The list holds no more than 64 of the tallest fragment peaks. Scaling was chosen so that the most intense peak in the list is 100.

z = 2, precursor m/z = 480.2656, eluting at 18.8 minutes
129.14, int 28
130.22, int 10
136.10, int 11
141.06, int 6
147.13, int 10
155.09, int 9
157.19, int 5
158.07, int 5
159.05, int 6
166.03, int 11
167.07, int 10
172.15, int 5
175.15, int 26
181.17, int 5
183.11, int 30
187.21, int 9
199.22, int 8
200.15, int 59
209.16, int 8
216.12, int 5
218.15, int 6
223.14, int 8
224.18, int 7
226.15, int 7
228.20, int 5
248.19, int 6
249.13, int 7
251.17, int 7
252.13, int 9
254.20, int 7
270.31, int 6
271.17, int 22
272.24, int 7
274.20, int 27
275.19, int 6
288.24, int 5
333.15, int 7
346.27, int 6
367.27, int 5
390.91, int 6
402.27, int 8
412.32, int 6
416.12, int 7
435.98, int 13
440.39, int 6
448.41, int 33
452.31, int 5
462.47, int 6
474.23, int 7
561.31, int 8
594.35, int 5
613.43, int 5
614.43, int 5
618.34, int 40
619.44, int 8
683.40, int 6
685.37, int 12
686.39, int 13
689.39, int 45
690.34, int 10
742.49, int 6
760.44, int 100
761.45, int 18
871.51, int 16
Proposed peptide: AQAAGSSVLR
Conf.: strong
Modified residues: none
Elemental formula: C39H70N14O14
Calculated monoisotopic mass: 958.5196 Da
Matched intensity: 53%
Bonds covered: 7 of 9
Order taken from the database: A1-Q2, S7-V8
Labelled peaks:
175.15 y1
288.24 y2
474.23 y4
561.31 y5
618.34 y6
689.39 y7
760.44 y8
200.15 b2
271.17 b3
157.19 y1-H2O
158.07 y1-NH3
742.49 y8-H2O
871.51 y9-NH3
435.98 y9-H2O 2+
183.11 b2-NH3
254.20 b3-NH3
172.15 a2
619.44 y6 M+1
690.34 y7 M+1
761.45 y8 M+1

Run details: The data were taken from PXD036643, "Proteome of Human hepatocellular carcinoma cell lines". The sample was sourced from Homo sapiens. The sample: run type: fraction series; strain: HCCLM3; material: cultured cells; health: hepatocellular carcinoma; medium: DMEM with 10% fetal bovine serum; extract: whole-cell lysate tryptic peptides, high-pH reversed-phase fractionated; fraction: 3. Protein cleavage by trypsin. Mass spectrometer Q Exactive HF, fragmentation HCD. Expect fragment mass errors of up to 0.5 m/z.